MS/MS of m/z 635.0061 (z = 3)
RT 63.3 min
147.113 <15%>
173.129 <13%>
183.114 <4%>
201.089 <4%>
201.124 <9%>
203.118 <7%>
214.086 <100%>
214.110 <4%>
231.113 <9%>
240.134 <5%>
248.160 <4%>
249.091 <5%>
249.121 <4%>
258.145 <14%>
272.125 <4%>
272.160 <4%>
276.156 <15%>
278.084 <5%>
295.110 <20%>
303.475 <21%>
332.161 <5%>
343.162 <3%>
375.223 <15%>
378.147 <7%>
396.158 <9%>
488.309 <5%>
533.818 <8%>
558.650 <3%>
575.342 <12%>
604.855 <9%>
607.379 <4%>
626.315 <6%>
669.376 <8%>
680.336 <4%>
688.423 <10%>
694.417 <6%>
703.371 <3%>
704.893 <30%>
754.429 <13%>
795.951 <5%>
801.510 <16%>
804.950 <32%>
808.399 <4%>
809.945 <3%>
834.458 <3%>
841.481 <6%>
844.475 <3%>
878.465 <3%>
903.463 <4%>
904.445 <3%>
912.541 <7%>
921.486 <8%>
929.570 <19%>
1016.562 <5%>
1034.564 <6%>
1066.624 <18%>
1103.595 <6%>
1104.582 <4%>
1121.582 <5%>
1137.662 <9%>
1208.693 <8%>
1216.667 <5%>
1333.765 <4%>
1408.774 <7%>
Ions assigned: 147.113 [y1+], 173.129 [int. TV-CO], 183.114 [int. TV-H2O], 201.089 [int. AE], 201.124 [int. TV], 231.113 [b2-CH4SO+], 249.091 [int. M(+15.99)T], 258.145 [y2-H2O+], 272.125 [int. AEA], 272.160 [int. TVA], 276.156 [y2+], 295.110 [b2+], 332.161 [b3-CH4SO+], 343.162 [int. AEAA], 375.223 [y3+], 378.147 [b3-H2O+], 396.158 [b3+], 488.309 [y4+], 533.818 [y9++], 575.342 [y5+], 604.855 [y11++], 669.376 [y12++], 688.423 [y6+], 704.893 [y13++], 754.429 [y14++], 795.951 [y15-H2O++], 801.510 [y7+], 804.950 [y15++], 878.465 [y16++], 912.541 [y8-NH3+], 929.570 [y8+], 1066.624 [y9+], 1137.662 [y10+], 1208.693 [y11+], 1408.774 [y13+]
Best match: FM(+15.99)TVAEAAHQLLSIVEK, 0.99
Mods: oxidation on M2; Elemental formula: C85H139N21O26S; Mass error: +2.3 ppm; Bond coverage: 16 of 16; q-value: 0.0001; Protein match: diphthine methyl ester synthase (Dph5, Q8IN02); Location: 187-203; Protein's organism: Drosophila melanogaster; Measured neutral mass: 1901.996 Da

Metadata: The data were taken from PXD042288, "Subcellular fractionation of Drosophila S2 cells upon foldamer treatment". Source species: Drosophila melanogaster. Experimental condition: material: cultured cells; medium: Schneider's Drosophila medium; time: 48 h. The protease here was trypsin. Instrument and fragmentation method: Q Exactive HF, HCD.